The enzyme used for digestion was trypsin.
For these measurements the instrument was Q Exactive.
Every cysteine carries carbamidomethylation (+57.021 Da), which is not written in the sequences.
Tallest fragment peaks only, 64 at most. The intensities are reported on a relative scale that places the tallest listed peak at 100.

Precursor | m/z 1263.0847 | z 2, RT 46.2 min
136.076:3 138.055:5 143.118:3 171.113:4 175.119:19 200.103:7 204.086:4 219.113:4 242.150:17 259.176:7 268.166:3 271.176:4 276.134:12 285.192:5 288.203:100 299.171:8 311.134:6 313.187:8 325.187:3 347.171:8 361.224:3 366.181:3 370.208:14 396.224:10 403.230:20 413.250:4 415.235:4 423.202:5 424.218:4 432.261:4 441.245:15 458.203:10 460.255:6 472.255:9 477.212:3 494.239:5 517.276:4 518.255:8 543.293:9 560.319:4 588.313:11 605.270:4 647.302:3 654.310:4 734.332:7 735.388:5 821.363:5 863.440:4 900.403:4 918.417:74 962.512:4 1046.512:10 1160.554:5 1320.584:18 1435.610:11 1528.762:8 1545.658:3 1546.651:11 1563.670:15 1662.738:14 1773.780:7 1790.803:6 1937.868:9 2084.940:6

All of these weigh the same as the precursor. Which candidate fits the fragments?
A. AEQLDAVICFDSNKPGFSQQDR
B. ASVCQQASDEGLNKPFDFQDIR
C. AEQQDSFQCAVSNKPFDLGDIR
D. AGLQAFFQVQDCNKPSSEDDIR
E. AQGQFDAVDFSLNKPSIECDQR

D; AGLQAFFQVQDCNKPSSEDDIR.

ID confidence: 0.99
Peak labels: 143.118 int GL-CO, 171.113 int GL, 175.119 y_1, 200.103 int QA, 219.113 int AF, 242.150 b_3, 271.176 y_2-NH3, 276.134 int FQ, 288.203 y_2, 299.171 int GLQ, 313.187 int LQA, 347.171 int QAF, 366.181 int AFF, 370.208 b_4, 403.230 y_3, 413.250 a_5, 423.202 int FFQ, 424.218 b_5-NH3, 441.245 b_5, 460.255 int LQAF, 494.239 int QAFF, 518.255 y_4, 560.319 a_6, 588.313 b_6, 647.302 y_5, 734.332 y_6, 735.388 b_7, 821.363 y_7, 863.440 b_8, 900.403 y_8-H2O, 918.417 y_8, 962.512 b_9, 1046.512 y_9, 1160.554 y_10, 1320.584 y_11, 1435.610 y_12, 1545.658 y_13-H2O, 1546.651 y_13-NH3, 1563.670 y_13, 1662.738 y_14, 1773.780 y_15-NH3, 1790.803 y_15, 1937.868 y_16, 2084.940 y_17